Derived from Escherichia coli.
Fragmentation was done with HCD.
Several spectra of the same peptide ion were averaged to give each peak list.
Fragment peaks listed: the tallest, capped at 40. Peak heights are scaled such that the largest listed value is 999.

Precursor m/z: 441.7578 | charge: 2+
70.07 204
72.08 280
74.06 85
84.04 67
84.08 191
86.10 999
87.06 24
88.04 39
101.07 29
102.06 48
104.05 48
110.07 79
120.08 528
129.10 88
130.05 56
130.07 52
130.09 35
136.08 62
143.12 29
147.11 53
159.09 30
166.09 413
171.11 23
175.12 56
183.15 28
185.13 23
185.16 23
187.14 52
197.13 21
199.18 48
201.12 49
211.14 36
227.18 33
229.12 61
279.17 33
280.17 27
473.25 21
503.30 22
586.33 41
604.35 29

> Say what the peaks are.
- 74.06: Imm-T
- 84.08: Imm-K-NH3
- 86.10: Imm-L/I
- 87.06: Imm-N
- 120.08: Imm-F
- 166.09: y1
- 279.17: y2
- 503.30: b4
- 586.33: b5-H2O
- 604.35: b5

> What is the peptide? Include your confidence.
KNFITLF 98%